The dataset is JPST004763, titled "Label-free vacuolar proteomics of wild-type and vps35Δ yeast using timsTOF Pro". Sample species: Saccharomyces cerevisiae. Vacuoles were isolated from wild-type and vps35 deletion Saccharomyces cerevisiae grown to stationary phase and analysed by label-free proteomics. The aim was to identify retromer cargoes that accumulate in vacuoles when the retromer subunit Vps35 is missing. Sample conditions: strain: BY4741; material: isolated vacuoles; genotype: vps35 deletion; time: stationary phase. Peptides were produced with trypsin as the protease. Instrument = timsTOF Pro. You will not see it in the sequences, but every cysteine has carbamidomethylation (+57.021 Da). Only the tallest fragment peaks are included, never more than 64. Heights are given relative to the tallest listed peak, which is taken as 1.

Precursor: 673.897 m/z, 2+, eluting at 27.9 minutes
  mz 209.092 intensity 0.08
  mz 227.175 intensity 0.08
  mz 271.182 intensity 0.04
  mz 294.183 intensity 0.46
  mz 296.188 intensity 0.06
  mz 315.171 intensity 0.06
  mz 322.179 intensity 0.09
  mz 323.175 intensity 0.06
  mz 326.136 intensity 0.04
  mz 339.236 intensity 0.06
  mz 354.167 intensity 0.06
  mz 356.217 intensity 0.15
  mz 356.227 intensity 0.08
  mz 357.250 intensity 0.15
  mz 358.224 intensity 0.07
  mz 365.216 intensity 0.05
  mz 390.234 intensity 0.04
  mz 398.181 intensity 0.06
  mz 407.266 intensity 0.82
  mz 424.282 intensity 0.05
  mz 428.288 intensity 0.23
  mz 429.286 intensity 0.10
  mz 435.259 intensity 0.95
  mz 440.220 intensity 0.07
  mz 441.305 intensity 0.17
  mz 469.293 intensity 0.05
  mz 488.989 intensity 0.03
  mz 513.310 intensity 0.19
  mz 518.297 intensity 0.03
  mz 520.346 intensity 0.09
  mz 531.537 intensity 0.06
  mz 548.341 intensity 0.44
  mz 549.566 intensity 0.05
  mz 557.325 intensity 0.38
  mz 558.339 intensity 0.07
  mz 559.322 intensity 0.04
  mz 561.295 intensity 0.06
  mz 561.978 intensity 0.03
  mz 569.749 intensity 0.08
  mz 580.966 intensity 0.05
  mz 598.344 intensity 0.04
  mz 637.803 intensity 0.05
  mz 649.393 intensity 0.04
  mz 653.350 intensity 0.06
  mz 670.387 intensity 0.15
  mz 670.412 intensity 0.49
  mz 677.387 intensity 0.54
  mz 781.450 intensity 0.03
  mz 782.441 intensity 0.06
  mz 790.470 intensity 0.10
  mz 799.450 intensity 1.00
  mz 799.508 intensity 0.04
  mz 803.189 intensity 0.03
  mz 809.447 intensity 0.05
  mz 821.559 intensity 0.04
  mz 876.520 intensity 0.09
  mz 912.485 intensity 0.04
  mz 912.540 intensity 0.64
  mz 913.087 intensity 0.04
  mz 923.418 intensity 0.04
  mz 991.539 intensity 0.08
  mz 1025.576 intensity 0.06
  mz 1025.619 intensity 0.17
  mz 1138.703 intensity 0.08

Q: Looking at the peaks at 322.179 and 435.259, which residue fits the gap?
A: A difference of 113.080 is observed; it matches leucine or isoleucine (L/I), residue mass 113.084.

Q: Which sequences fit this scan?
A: (-17.03)-QPILLELEAPIK
How sure: 99%

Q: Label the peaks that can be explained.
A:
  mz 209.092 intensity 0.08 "b2"
  mz 227.175 intensity 0.08 "int IL"
  mz 271.182 intensity 0.04 "unassigned"
  mz 294.183 intensity 0.46 "a3"
  mz 296.188 intensity 0.06 "unassigned"
  mz 315.171 intensity 0.06 "unassigned"
  mz 322.179 intensity 0.09 "b3"
  mz 323.175 intensity 0.06 "unassigned"
  mz 326.136 intensity 0.04 "unassigned"
  mz 339.236 intensity 0.06 "y3-H2O"
  mz 354.167 intensity 0.06 "unassigned"
  mz 356.217 intensity 0.15 "int LLE"
  mz 356.227 intensity 0.08 "unassigned"
  mz 357.250 intensity 0.15 "y3"
  mz 358.224 intensity 0.07 "unassigned"
  mz 365.216 intensity 0.05 "unassigned"
  mz 390.234 intensity 0.04 "unassigned"
  mz 398.181 intensity 0.06 "unassigned"
  mz 407.266 intensity 0.82 "a4"
  mz 424.282 intensity 0.05 "unassigned"
  mz 428.288 intensity 0.23 "y4"
  mz 429.286 intensity 0.10 "unassigned"
  mz 435.259 intensity 0.95 "b4"
  mz 440.220 intensity 0.07 "unassigned"
  mz 441.305 intensity 0.17 "unassigned"
  mz 469.293 intensity 0.05 "unassigned"
  mz 488.989 intensity 0.03 "unassigned"
  mz 513.310 intensity 0.19 "y9^2+"
  mz 518.297 intensity 0.03 "unassigned"
  mz 520.346 intensity 0.09 "a5"
  mz 531.537 intensity 0.06 "unassigned"
  mz 548.341 intensity 0.44 "b5"
  mz 549.566 intensity 0.05 "unassigned"
  mz 557.325 intensity 0.38 "y5"
  mz 558.339 intensity 0.07 "unassigned"
  mz 559.322 intensity 0.04 "unassigned"
  mz 561.295 intensity 0.06 "unassigned"
  mz 561.978 intensity 0.03 "unassigned"
  mz 569.749 intensity 0.08 "unassigned"
  mz 580.966 intensity 0.05 "unassigned"
  mz 598.344 intensity 0.04 "unassigned"
  mz 637.803 intensity 0.05 "unassigned"
  mz 649.393 intensity 0.04 "a6"
  mz 653.350 intensity 0.06 "unassigned"
  mz 670.387 intensity 0.15 "unassigned"
  mz 670.412 intensity 0.49 "y6"
  mz 677.387 intensity 0.54 "b6"
  mz 781.450 intensity 0.03 "y7-H2O"
  mz 782.441 intensity 0.06 "y7-NH3"
  mz 790.470 intensity 0.10 "b7"
  mz 799.450 intensity 1.00 "y7"
  mz 799.508 intensity 0.04 "unassigned"
  mz 803.189 intensity 0.03 "unassigned"
  mz 809.447 intensity 0.05 "unassigned"
  mz 821.559 intensity 0.04 "unassigned"
  mz 876.520 intensity 0.09 "unassigned"
  mz 912.485 intensity 0.04 "unassigned"
  mz 912.540 intensity 0.64 "y8"
  mz 913.087 intensity 0.04 "unassigned"
  mz 923.418 intensity 0.04 "unassigned"
  mz 991.539 intensity 0.08 "unassigned"
  mz 1025.576 intensity 0.06 "unassigned"
  mz 1025.619 intensity 0.17 "y9"
  mz 1138.703 intensity 0.08 "y10"

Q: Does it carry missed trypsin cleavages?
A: None were missed.

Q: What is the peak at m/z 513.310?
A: The identity of the m/z 513.310 peak is y9^2+: the last 9 residues (LLELEAPIK), charge 2+.

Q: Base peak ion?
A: The peak at m/z 799.450 belongs to y7, i.e. the last 7 residues (ELEAPIK), charge 1+.

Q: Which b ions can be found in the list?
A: b2, b3, b4, b5, b6 and b7.